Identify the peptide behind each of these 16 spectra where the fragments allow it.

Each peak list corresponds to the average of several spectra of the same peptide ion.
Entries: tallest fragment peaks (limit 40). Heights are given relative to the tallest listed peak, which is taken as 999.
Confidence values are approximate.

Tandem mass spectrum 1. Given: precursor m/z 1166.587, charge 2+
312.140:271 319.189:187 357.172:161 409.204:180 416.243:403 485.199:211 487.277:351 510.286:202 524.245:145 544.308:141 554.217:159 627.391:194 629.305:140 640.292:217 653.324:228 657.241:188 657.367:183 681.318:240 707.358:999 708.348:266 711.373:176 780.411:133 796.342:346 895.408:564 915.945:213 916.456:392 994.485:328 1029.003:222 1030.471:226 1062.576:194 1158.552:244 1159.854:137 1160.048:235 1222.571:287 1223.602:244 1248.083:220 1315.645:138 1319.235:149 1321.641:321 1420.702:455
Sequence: QLEMPVDVVVC(cam)NAAVYQPTAK
Assignment confidence: 90%
Explained intensity: 51%
Order not shown by the fragments: Q1-M4, P5-V8, C11-V15, T19-K21
Explained peaks: 319.189 y(3); 416.243 y(4); 485.199 b(4)-NH3; 510.286 PVDVV internal; 544.308 y(5); 681.318 b(6)-NH3; 707.358 y(6); 796.342 b(7)-NH3; 895.408 b(8)-NH3; 915.945 y(17)^2; 916.456 y(17)^2 13C; 994.485 b(9)-NH3; 1222.571 y(11); 1321.641 y(12); 1420.702 y(13)

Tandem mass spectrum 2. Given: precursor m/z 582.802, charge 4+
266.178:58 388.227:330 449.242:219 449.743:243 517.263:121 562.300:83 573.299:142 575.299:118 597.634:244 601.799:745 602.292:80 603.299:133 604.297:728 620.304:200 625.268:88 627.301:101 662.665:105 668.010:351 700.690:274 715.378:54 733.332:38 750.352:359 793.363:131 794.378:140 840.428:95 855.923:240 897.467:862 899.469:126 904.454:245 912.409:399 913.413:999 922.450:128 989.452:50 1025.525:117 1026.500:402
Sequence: SAAPPPPPTAAAHHQPPVSEAAAR
Assignment confidence: 90%
Explained intensity: 42%
Order not shown by the fragments: S1-P4, T9-H14, P16-V18, A21-R24
Explained peaks: 388.227 y(4); 449.242 y(9)^2; 449.743 y(9)^2 13C; 517.263 y(5); 603.299 y(18)^3; 604.297 y(6); 668.010 y(20)^3; 715.378 b(8); 855.923 y(17)^2; 897.467 y(9); 904.454 y(18)^2; 1025.525 y(10)

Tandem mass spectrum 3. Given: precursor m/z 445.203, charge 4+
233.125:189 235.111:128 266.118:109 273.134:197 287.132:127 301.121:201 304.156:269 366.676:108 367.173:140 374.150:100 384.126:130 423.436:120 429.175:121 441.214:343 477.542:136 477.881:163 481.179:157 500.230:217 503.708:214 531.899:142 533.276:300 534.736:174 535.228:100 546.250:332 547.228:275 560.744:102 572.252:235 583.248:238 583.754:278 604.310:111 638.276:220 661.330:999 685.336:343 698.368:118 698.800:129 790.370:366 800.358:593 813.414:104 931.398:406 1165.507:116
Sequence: SPYHQPHMDIMHER
Assignment confidence: 99%
Explained intensity: 63%
Order not shown by the fragments: H4-Q5
Explained peaks: 235.111 PH internal; 266.118 HQ internal; 273.134 YH-CO internal; 287.132 y(2)-NH3; 301.121 YH internal; 304.156 y(2); 384.126 HMD internal; 423.436 y(13)^4; 429.175 YHQ internal; 441.214 y(3); 477.542 y(11)^3; 477.881 y(11)^3 13C; 481.179 PHMD internal; 500.230 HQPH internal; 531.899 y(12)^3; 534.736 y(8)^2; 535.228 b(13)^3; 547.228 b(9)^2; 572.252 y(4); 583.248 y(9)^2; 583.754 y(9)^2 13C; 638.276 y(10)-H2O^2; 685.336 y(5); 800.358 y(6); 931.398 y(7); 1165.507 y(9)

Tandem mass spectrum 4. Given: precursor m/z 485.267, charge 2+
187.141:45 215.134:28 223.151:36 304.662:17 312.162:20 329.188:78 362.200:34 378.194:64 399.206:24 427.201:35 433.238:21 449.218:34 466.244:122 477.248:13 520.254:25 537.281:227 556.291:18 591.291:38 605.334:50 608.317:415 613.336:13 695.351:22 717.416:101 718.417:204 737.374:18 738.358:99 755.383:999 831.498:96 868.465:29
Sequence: TIFAAHGPR
Assignment confidence: 99%
Explained intensity: 80%
Order not shown by the fragments: G7-R9
Explained peaks: 187.141 a(2); 215.134 b(2); 304.662 y(6)^2; 312.162 y(3)-NH3; 329.188 y(3); 362.200 b(3); 378.194 y(7)^2; 427.201 FAAH internal; 433.238 b(4); 449.218 y(4)-NH3; 466.244 y(4); 520.254 y(5)-NH3; 537.281 y(5); 591.291 y(6)-NH3; 608.317 y(6); 738.358 y(7)-NH3; 755.383 y(7); 868.465 y(8)

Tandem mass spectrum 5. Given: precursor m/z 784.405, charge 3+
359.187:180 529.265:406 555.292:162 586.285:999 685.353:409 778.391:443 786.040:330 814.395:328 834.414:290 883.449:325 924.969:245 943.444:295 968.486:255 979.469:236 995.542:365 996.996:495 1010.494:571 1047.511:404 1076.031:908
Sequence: SLGTGSGSLIHVIWEEVGPDAAR
Assignment confidence: 99%
Explained intensity: 77%
Order not shown by the fragments: S1-L2, G7-V12, I13-W14, P19-R23
Explained peaks: 359.187 b(4); 529.265 y(5); 555.292 b(12)^2; 586.285 y(6); 685.353 y(7); 778.391 p-H2O^3; 814.395 y(8); 883.449 b(17)^2; 924.969 y(17)^2; 943.444 y(9); 968.486 y(18)^2; 996.996 y(19)^2; 1047.511 y(20)^2; 1076.031 y(21)^2

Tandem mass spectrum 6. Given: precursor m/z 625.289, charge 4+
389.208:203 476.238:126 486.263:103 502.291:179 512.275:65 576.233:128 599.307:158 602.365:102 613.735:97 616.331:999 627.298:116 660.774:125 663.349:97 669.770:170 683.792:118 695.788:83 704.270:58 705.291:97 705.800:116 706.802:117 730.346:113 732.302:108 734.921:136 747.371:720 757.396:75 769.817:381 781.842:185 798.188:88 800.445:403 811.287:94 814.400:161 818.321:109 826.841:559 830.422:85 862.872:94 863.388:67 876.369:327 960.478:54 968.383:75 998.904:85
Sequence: SDDDKKDYEELAENVMNIVDR
Assignment confidence: 90%
Explained intensity: 61%
Order not shown by the fragments: S1-L11, V19-R21
Explained peaks: 389.208 y(3); 502.291 y(4); 599.307 y(5)-NH3; 616.331 y(5); 660.774 b(11)-H2O^2; 669.770 b(11)^2; 705.291 b(12)^2; 705.800 b(12)^2 13C; 730.346 y(6)-NH3; 747.371 y(6); 769.817 b(13)^2; 818.321 b(14)-NH3^2; 826.841 b(14)^2; 876.369 b(15)^2; 960.478 y(8); 998.904 b(17)^2

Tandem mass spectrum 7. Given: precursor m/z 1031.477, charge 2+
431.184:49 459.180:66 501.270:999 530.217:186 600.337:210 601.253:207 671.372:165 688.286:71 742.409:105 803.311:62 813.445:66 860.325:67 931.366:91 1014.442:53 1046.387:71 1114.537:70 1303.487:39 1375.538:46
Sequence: QPSYAASDGADADAAAVPAASR
Assignment confidence: 90%
Explained intensity: 94%
Order not shown by the fragments: Q1-A10, D11-D13, P18-R22
Explained peaks: 459.180 b(4)-NH3; 501.270 y(5); 530.217 b(5)-NH3; 600.337 y(6); 601.253 b(6)-NH3; 671.372 y(7); 688.286 b(7)-NH3; 742.409 y(8); 803.311 b(8)-NH3; 813.445 y(9); 860.325 b(9)-NH3; 931.366 b(10)-NH3; 1046.387 b(11)-NH3; 1114.537 y(12); 1303.487 b(14)-NH3

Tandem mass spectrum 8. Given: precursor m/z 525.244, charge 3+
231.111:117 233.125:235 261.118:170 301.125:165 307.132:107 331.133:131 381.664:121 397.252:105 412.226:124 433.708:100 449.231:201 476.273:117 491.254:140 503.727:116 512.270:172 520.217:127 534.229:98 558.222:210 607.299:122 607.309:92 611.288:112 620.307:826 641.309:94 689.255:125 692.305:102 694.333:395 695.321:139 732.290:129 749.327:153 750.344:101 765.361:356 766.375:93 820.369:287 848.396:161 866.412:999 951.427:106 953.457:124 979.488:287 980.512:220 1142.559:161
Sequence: SSC(cam)PYITASSAHHR
Assignment confidence: 99%
Explained intensity: 55%
Order not shown by the fragments: S1-C3, S10-A11, H12-R14
Explained peaks: 233.125 PY-CO internal; 261.118 PY internal; 433.708 y(8)^2; 449.231 y(3); 534.229 C(cam)PYI internal; 607.309 y(5); 611.288 y(11)-H2O^2; 620.307 y(11)^2; 694.333 y(6); 765.361 y(7); 766.375 y(7) 13C; 848.396 y(8)-H2O; 866.412 y(8); 979.488 y(9); 1142.559 y(10)

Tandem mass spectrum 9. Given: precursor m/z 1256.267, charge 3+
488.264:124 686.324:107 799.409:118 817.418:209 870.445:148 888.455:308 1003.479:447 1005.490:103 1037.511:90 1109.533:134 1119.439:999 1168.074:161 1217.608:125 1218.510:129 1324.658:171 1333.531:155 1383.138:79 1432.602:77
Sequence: SVTTVSELADPAIC(cam)TVVLESYVVDVPDGNTEDDTR
Assignment confidence: 60%
Could also be: something unlisted, 40%
Explained peaks: 488.264 b(5); 686.324 b(7)-H2O; 799.409 b(8)-H2O; 817.418 b(8); 870.445 b(9)-H2O; 888.455 b(9); 1003.479 b(10); 1119.439 y(10); 1218.510 y(11); 1333.531 y(12); 1432.602 y(13)

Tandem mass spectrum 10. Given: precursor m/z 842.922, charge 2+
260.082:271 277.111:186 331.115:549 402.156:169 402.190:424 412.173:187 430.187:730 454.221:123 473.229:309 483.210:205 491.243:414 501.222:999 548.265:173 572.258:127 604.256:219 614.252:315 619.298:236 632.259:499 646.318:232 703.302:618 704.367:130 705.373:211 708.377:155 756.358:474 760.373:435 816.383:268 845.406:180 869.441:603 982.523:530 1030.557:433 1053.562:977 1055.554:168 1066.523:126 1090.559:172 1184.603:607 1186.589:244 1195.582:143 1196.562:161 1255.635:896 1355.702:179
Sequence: SDGAVAMALLHAGPVEF
Assignment confidence: 99%
Explained intensity: 77%
Order not shown by the fragments: S1-G3, A4-V5, V15-E16
Explained peaks: 260.082 b(3); 277.111 y(2)-H2O; 402.190 a(5); 412.173 b(5)-H2O; 430.187 b(5); 473.229 y(4)-H2O; 483.210 b(6)-H2O; 491.243 y(4); 501.222 b(6); 548.265 y(5); 614.252 b(7)-H2O; 619.298 y(6); 632.259 b(7); 646.318 b(14)^2; 703.302 b(8); 704.367 y(14)-H2O^2; 756.358 y(7); 760.373 b(16)^2; 816.383 b(9); 869.441 y(8); 982.523 y(9); 1053.562 y(10); 1066.523 b(11); 1184.603 y(11); 1255.635 y(12)

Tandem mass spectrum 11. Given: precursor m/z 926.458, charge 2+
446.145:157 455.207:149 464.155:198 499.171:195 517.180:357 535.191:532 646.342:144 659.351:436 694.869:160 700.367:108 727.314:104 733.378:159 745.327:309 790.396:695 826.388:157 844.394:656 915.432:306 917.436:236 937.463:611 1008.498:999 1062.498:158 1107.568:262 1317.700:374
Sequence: SSSSDAPLVAFGSSDGVIR
Assignment confidence: 90%
Explained intensity: 94%
Order not shown by the fragments: S1-D5, P7-L8, S14-R19
Explained peaks: 446.145 b(5)-H2O; 464.155 b(5); 517.180 b(6)-H2O; 535.191 b(6); 646.342 y(6); 659.351 y(13)^2; 694.869 y(14)^2; 727.314 b(8)-H2O; 733.378 y(7); 745.327 b(8); 790.396 y(8); 826.388 b(9)-H2O; 844.394 b(9); 915.432 b(10); 917.436 p-H2O^2; 937.463 y(9); 1008.498 y(10); 1062.498 b(11); 1107.568 y(11); 1317.700 y(13)

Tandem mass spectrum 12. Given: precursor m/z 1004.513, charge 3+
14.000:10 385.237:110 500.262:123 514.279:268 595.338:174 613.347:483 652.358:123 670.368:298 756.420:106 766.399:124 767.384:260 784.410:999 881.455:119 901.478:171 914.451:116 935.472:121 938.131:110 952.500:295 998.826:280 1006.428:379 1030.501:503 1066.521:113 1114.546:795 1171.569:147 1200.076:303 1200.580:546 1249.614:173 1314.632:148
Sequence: SIAIEVGNPAPGPAGEEDAVHVPVIC(cam)GLSR
Assignment confidence: 90%
Explained intensity: 86%
Order not shown by the fragments: S1-I4, P11-V22, P23-R30
Explained peaks: 385.237 b(4); 514.279 b(5); 595.338 b(6)-H2O; 613.347 b(6); 652.358 b(7)-H2O; 670.368 b(7); 756.420 a(8); 766.399 b(8)-H2O; 767.384 b(8)-NH3; 784.410 b(8); 881.455 b(9); 901.478 y(8); 935.472 b(10)-NH3; 952.500 b(10); 998.826 p-NH3^3; 1030.501 y(20)^2; 1114.546 y(22)^2; 1171.569 y(23)^2; 1200.076 y(24)^2; 1200.580 y(24)^2 13C; 1249.614 y(25)^2

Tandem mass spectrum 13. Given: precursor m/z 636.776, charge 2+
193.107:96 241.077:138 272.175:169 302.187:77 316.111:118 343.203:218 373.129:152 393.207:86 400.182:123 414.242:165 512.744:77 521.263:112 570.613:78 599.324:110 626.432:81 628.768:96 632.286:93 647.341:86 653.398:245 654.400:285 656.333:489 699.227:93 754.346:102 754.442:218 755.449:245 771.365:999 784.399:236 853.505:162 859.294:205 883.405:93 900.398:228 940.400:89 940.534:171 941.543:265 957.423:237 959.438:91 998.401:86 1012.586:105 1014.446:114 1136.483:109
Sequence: (ac)-TDGGEDGNAAAPR
Assignment confidence: 99%
Explained intensity: 51%
Order not shown by the fragments: T1-D2, N8-A9, P12-R13
Explained peaks: 241.077 b(2)-H2O; 272.175 y(2); 316.111 b(3); 343.203 y(3); 373.129 b(4); 414.242 y(4); 599.324 y(6); 656.333 y(7); 754.346 y(8)-NH3; 771.365 y(8); 859.294 b(9); 900.398 y(9); 940.400 y(10)-NH3; 957.423 y(10); 1014.446 y(11)

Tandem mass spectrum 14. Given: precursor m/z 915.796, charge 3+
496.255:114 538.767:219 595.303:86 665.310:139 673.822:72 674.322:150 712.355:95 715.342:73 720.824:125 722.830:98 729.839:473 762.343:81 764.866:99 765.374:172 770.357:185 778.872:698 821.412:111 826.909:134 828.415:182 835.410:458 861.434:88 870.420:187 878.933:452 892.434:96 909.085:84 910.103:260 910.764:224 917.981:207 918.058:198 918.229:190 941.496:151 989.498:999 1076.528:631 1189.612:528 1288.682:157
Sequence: TKPC(cam)IEVLC(cam)NNQVLSPDMSLATVR
Assignment confidence: 90%
Explained intensity: 70%
Order not shown by the fragments: T1-V7, C9-N11, D17-R24
Explained peaks: 538.767 y(10)^2; 595.303 y(11)^2; 665.310 b(11)^2; 712.355 PC(cam)IEVL internal; 720.824 b(12)-NH3^2; 770.357 b(13)-NH3^2; 778.872 b(13)^2; 826.909 b(14)-NH3^2; 828.415 b(7); 835.410 b(14)^2; 870.420 b(15)-NH3^2; 878.933 b(15)^2; 892.434 y(8); 910.103 p-NH3^3; 941.496 b(8); 989.498 y(9); 1076.528 y(10); 1189.612 y(11); 1288.682 y(12)

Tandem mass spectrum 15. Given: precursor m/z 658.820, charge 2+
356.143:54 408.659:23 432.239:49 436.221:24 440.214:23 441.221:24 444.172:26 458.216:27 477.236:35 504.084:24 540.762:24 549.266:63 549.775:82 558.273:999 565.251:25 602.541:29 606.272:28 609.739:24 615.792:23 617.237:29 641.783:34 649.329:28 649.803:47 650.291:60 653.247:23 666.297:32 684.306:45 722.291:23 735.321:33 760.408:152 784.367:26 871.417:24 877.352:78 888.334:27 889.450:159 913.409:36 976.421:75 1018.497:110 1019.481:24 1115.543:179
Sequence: SNPEETVQVEGK
Assignment confidence: 90%
Explained intensity: 72%
Order not shown by the fragments: S1-N2, T6-Q8, V9-K12
Explained peaks: 356.143 PEE internal; 432.239 y(4); 436.221 y(8)-H2O^2; 458.216 ETVQ internal; 549.266 y(10)-H2O^2; 549.775 y(10)-H2O^2 13C; 558.273 y(10)^2; 649.803 p-H2O^2; 650.291 p-NH3^2; 684.306 PEETVQ internal; 760.408 y(7); 889.450 y(8); 1018.497 y(9); 1115.543 y(10)

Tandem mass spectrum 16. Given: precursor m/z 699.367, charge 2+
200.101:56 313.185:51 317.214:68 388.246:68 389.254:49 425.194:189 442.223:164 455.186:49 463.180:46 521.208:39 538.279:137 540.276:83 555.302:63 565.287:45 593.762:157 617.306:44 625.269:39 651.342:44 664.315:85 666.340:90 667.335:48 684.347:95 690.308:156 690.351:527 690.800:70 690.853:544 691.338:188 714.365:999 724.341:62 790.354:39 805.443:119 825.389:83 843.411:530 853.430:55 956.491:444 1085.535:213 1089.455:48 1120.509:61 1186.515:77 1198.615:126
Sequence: QALELEPNDAGIK
Assignment confidence: 99%
Explained intensity: 76%
Order not shown by the fragments: Q1-A2, P7-D9, G11-K13
Explained peaks: 200.101 b(2); 313.185 b(3); 317.214 y(3); 388.246 y(4); 425.194 b(4)-NH3; 442.223 b(4); 455.186 PNDAG internal; 538.279 b(5)-NH3; 555.302 b(5); 666.340 b(6)-H2O; 667.335 b(6)-H2O 13C; 684.347 b(6); 690.351 p-H2O^2; 690.853 p-NH3^2; 714.365 y(7); 825.389 y(8)-H2O; 843.411 y(8); 956.491 y(9); 1085.535 y(10); 1120.509 b(11)-H2O; 1198.615 y(11)

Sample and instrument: The sample material stems from Zea mays. Fragmented by CID.